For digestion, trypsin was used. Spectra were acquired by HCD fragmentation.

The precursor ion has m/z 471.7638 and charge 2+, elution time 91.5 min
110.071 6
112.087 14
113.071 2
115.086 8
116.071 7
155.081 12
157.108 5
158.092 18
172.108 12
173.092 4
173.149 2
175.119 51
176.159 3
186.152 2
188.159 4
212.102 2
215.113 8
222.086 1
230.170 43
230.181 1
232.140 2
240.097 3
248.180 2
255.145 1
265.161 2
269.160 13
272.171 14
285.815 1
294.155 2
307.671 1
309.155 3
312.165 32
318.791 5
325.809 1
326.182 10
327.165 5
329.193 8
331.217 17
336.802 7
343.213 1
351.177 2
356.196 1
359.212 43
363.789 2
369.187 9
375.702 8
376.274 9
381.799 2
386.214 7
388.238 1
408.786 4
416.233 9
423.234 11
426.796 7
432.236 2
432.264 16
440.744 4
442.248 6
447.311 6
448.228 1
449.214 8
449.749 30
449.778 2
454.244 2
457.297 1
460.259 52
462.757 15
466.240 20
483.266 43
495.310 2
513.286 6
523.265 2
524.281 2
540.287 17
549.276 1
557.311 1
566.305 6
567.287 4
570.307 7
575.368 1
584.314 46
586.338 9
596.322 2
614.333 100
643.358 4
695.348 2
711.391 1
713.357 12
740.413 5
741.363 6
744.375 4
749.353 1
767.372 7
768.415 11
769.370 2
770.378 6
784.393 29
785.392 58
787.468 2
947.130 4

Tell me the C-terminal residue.
Arginine (R)

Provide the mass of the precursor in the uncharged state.
Taking the proton mass 1.00728 off the m/z and then multiplying by 2 gives 941.513 Da.

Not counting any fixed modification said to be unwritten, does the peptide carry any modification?
Yes, this peptide carries a TMT 6/10/11-plex tag on the N-terminus.

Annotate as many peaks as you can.
112.087 → Imm-R-NH3
155.081 → internal PG
157.108 → y1-H2O
158.092 → y1-NH3
175.119 → y1
212.102 → internal GPG
215.113 → y2-NH3
230.170 → tag ion
232.140 → y2
309.155 → internal PGPG
312.165 → y3-NH3
329.193 → y3
331.217 → a1
359.212 → b1
369.187 → y4-NH3
386.214 → y4
432.264 → a2
442.248 → b2-H2O
460.259 → b2
462.757 → prec-H2O++
466.240 → y5-NH3
483.266 → y5
557.311 → b3
566.305 → y6-H2O
567.287 → y6-NH3
584.314 → y6
586.338 → a4
596.322 → b4-H2O
614.333 → b4
711.391 → b5

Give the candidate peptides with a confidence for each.
1. [TMT6plex]-ETPGPGR | high

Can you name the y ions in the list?
y1, y2, y3, y4, y5 and y6.

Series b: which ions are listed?
b1, b2, b3, b4 and b5.

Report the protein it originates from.
Uncharacterized protein (CHLRE_09g415650v5, A0A2K3DFZ1), residues 548 to 554.